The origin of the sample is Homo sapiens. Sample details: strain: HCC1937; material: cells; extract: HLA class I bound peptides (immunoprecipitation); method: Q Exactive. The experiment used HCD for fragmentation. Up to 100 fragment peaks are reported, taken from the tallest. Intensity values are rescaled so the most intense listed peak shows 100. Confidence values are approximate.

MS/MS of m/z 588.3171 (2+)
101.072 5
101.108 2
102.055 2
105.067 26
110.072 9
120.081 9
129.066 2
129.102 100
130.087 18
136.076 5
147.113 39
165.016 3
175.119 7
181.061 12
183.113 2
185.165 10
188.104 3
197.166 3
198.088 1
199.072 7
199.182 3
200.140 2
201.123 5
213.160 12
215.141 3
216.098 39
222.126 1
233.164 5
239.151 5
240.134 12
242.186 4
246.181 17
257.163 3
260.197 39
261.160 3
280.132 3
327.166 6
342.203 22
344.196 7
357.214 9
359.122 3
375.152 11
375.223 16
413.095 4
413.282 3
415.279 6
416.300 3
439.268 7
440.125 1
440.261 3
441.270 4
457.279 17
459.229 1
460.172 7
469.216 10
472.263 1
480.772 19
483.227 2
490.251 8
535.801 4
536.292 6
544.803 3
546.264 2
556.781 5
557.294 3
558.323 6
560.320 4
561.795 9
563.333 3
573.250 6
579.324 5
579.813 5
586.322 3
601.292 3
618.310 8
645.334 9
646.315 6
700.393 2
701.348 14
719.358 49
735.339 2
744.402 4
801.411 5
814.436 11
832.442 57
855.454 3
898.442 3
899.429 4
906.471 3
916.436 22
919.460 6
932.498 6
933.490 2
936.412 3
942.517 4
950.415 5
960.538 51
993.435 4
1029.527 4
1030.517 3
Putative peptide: SQKLTQDDIK, secure, 99%
Chemical formula: C49H86N14O19
Mass error: +0.2 ppm
Precursor neutral mass: 1174.620 Da
Residues whose order the peaks leave open: none
Fragment ions:
101.07	imm(Q)
101.11	imm(K)
129.10	y1-H2O
130.09	y1-NH3
147.11	y1
188.10	a2
198.09	b2-H2O
199.07	b2-NH3
215.14	internal-LT
216.10	b2
242.19	y2-H2O
257.16	internal-QK
260.20	y2
327.17	b3-NH3
344.20	b3
357.21	y3-H2O
359.12	internal-QDD
375.22	y3
439.27	b4-H2O
457.28	b4
472.26	y8-NH3++
480.77	y8++
490.25	y4
535.80	y9-H2O++
536.29	y9-NH3++
544.80	y9++
558.32	b5
618.31	y5
701.35	y6-H2O
719.36	y6
801.41	b7
814.44	y7-H2O
832.44	y7
916.44	b8
942.52	y8-H2O
960.54	y8
1029.53	b9